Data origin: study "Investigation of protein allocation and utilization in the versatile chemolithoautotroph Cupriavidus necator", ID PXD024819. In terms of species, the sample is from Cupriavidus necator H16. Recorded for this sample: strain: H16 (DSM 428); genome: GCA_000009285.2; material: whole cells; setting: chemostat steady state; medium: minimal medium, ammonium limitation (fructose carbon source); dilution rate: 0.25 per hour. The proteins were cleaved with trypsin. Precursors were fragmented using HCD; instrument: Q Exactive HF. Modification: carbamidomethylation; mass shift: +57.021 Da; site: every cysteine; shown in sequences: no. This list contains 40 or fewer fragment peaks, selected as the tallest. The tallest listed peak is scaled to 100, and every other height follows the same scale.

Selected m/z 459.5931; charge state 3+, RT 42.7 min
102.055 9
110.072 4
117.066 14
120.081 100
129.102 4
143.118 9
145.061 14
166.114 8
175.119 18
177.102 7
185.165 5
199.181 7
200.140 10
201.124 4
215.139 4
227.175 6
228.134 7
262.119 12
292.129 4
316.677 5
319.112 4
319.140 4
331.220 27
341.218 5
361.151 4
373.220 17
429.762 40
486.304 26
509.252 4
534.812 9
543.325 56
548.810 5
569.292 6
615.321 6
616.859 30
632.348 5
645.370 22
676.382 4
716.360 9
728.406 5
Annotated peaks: 117.066 -> a2 | 120.081 -> immonium F | 145.061 -> b2 | 166.114 -> y2 2+ | 175.119 -> y1 | 199.181 -> int. IL-CO | 200.140 -> int. NI-CO | 227.175 -> int. IL | 228.134 -> int. NI | 262.119 -> int. FN | 292.129 -> b3 | 316.677 -> y5 2+ | 319.140 -> int. GFN | 331.220 -> y2 | 341.218 -> int. NIL | 373.220 -> y6 2+ | 429.762 -> y7 2+ | 486.304 -> y8 2+ | 534.812 -> y9-NH3 2+ | 543.325 -> y9 2+ | 616.859 -> y10 2+ | 645.370 -> y11 2+
Candidate sequences:
1. SGFNILIVSDRR (99%)
Precursor error: +0.2 ppm
Explained intensity: 82%
Bond coverage: 9 of 11
Protein match: Glutamate synthase [NADPH] large chain (gltB1, Q0K672)
Order taken from the database: V8-D10